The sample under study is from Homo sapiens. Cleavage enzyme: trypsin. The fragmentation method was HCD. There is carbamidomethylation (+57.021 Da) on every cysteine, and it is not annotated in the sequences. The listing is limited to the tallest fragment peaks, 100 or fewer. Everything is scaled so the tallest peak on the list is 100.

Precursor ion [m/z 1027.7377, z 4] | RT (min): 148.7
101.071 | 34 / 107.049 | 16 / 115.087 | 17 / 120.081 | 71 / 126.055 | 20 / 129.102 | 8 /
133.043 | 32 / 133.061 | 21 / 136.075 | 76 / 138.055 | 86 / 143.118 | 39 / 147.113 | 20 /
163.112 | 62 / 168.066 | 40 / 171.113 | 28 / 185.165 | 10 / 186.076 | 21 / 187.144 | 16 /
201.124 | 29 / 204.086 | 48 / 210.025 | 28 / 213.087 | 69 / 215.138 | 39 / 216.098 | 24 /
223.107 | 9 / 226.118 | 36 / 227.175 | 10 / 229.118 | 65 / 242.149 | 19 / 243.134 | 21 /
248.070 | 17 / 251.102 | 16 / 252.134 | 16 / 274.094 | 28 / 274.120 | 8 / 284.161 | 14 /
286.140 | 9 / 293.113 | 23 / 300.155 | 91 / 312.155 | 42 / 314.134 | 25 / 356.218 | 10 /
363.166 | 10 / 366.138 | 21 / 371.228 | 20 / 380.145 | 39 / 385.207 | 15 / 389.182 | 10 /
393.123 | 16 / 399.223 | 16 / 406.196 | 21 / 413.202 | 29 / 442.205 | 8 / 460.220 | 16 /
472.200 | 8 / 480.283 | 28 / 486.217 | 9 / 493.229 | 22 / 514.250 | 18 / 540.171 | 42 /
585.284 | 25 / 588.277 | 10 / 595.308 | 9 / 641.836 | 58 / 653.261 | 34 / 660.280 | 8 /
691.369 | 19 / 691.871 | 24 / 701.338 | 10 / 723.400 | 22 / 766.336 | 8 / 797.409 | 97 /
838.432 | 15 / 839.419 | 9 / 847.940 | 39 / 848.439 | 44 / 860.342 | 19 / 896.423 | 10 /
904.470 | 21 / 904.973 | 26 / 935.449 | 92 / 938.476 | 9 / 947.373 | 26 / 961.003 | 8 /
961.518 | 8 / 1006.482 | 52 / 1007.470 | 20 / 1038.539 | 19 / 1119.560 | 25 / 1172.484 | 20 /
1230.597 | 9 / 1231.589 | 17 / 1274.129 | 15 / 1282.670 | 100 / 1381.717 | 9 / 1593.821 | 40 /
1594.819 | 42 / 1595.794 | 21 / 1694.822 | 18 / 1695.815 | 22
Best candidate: VEAVDADCSPQFSQICSYEIITPDVPFTVDKDGYIK as its M+1 isotope (0.90)
PTMs: only the fixed ones | Molecular formula: C182H276N42O62S2 | Bond coverage: 21 of 35 | From protein: Calsyntenin-1 (CLSTN1, O94985) | Measured neutral mass: 4106.922 Da (M+1 peak) | Order taken from the database: V1-E2, D7-C8, P10-Q11, F12-I15, C16-E19, P23-D24, P26-F27, T28-V29, G33-I35
Assigned peaks: imm(Q) = 101.071; imm(F) = 120.081; y(1)-H2O = 129.102; imm(C(cam)) = 133.043; imm(Y) = 136.075; y(1) = 147.113; a(2) = 201.124; b(2) = 229.118; int AVD = 286.140; b(3) = 300.155; int PDV = 312.155; int TPD = 314.134; int EII = 356.218; int QFS = 363.166; a(4) = 371.228; int SYE = 380.145; b(4) = 399.223; int YEI = 406.196; int TPDV = 413.202; int SPQF = 460.220; y(4) = 480.283; int SYEI = 493.229; b(5) = 514.250; int CSYE = 540.171; b(6) = 585.284; int PQFSQ = 588.277; y(5) = 595.308; y(11)++ = 641.836; y(12)++ = 691.369; y(12)++ isotope = 691.871; y(6) = 723.400; y(14)++ = 797.409; y(7) = 838.432; y(15)-NH3++ = 839.419; y(15)++ = 847.940; y(15)++ isotope = 848.439; b(8) = 860.342; y(16)++ = 904.470; y(16)++ isotope = 904.973; b(9) = 947.373; y(17)++ = 961.003; y(9) = 1038.539; b(11) = 1172.484; y(21)++ = 1230.597; y(11) = 1282.670; y(12) = 1381.717; y(14) = 1593.821; y(14) isotope = 1594.819; y(29)-NH3++ = 1695.815